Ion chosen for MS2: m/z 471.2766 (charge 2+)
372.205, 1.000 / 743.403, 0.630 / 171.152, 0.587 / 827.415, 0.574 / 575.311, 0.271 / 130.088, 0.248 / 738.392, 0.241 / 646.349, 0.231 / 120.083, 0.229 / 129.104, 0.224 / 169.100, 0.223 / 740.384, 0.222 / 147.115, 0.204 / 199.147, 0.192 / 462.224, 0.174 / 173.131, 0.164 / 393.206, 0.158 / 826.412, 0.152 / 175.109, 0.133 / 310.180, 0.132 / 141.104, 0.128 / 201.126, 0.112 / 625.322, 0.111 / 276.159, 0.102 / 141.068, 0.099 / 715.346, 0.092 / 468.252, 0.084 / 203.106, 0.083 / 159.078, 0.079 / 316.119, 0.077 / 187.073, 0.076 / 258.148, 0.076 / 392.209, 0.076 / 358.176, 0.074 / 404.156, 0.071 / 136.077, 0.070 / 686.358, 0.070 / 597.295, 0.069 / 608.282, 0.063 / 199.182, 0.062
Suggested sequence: VVPAIGEEK - 0.99
Modified residues: none
Formula: C42H72N10O14
From protein: UPF0223 protein RAK27_16765 (RAK27_16765, A0AAW9K9N3)
Location: 51-59
Organism: Carnobacterium maltaromaticum
Observed mass: 940.539 Da
Order not fixed by the main ion series: G6-E7
Peak labels: {"129.104": "y1-H2O", "130.088": "y1-NH3", "141.104": "internal-PA-CO", "147.115": "y1", "159.078": "internal-GE-CO", "169.100": "internal-PA", "171.152": "a2", "187.073": "internal-GE", "199.147": "b2", "258.148": "y2-H2O", "276.159": "y2", "316.119": "internal-GEE", "372.205": "y7^2+", "462.224": "y4", "468.252": "internal-PAIGE", "575.311": "y5", "597.295": "internal-PAIGEE", "646.349": "y6", "743.403": "y7"}

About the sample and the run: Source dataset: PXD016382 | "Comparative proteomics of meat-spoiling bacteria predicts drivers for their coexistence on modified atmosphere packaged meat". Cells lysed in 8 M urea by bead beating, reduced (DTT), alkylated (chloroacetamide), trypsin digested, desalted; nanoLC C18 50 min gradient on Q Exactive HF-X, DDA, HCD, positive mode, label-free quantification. Conditions of this sample: material: bacterial cells; medium: meat simulation medium; time: exponential growth phase. Enzyme: trypsin. Tandem mass spectra were obtained on Q Exactive HF-X by means of HCD fragmentation.